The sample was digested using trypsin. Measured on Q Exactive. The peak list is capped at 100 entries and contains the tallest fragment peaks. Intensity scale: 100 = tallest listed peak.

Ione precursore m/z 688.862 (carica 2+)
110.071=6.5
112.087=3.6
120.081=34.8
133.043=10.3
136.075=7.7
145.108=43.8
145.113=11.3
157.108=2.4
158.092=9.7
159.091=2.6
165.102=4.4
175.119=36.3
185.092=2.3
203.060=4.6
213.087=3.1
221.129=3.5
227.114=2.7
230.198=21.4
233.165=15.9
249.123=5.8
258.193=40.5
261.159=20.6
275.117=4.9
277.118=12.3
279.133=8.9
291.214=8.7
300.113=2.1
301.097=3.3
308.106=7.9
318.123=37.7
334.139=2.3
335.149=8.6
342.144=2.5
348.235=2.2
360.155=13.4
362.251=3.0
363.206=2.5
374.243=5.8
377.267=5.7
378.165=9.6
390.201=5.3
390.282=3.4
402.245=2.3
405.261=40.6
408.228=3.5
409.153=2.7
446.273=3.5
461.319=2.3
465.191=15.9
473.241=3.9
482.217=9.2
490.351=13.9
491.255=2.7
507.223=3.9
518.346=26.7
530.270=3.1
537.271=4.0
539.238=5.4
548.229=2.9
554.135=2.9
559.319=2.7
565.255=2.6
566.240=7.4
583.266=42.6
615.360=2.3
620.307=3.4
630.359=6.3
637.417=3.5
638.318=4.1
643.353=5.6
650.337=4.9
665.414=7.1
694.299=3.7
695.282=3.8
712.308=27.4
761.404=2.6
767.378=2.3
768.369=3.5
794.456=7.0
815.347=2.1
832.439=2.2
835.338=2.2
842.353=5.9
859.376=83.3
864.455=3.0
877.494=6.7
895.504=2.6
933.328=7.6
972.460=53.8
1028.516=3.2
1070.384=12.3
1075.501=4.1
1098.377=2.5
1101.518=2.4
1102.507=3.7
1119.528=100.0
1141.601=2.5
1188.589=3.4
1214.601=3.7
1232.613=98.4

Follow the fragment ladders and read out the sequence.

The precursor ion at m/z 688.862 carries charge 2+, so its neutral mass is 1375.709 Da.

For the y series, read from the C-terminus and start from water plus a proton (19.018):
y1 175.119: +156.101 = R
y2 335.149: +160.030 = C(+57.02)
y3 482.217: +147.068 = F
y4 583.266: +101.049 = T
y5 712.308: +129.042 = E
y6 859.376: +147.068 = F
y7 972.460: +113.084 = L/I
y8 1119.528: +147.068 = F
Gap between the last y ion and the whole peptide (MH+): 257.19 = L/I with the terminal +144.10

The b ions, taken from the N-terminus, build up from a proton (1.007):
b1 258.193: +257.186 = L/I with the terminal +144.10
b2 405.261: +147.068 = F
b3 518.346: +113.085 = L/I
b4 665.414: +147.068 = F
b5 794.456: +129.042 = E
b6 895.504: +101.048 = T
The whole peptide (MH+ - H2O) lies 463.20 above the last b ion, matching a gap, left open

The sequence assigned to this spectrum is [iTRAQ4plex]-LFIFETFC[Carbamidomethyl]R, and its computed mass is 1375.708 Da. Caveat: nothing in these steps tells L from I.

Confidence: 0.99
Peak assignments: 112.09 immonium R-NH3; 120.08 immonium F; 133.04 immonium C(cam); 145.11 tag ion; 157.11 y1-H2O+; 158.09 y1-NH3+; 175.12 y1+; 221.13 int. TF-CO; 230.20 a1+; 233.17 int. FI-CO; 249.12 int. TF; 258.19 b1+; 261.16 int. FI; 277.12 int. FE; 308.11 int. FC[Carbamidomethyl]; 318.12 y2-NH3+; 335.15 y2+; 360.16 int. FET-H2O; 377.27 a2+; 378.17 int. FET; 390.20 int. IFE; 405.26 b2+; 408.23 int. FIF; 409.15 int. TFC[Carbamidomethyl]; 465.19 y3-NH3+; 482.22 y3+; 490.35 a3+; 518.35 b3+; 537.27 int. FIFE; 565.26 y4-H2O+; 566.24 y4-NH3+; 583.27 y4+; 637.42 a4+; 665.41 b4+; 694.30 y5-H2O+; 695.28 y5-NH3+; 712.31 y5+; 794.46 b5+; 842.35 y6-NH3+; 859.38 y6+; 877.49 b6-H2O+; 895.50 b6+; 972.46 y7+; 1101.52 y8-H2O+; 1102.51 y8-NH3+; 1119.53 y8+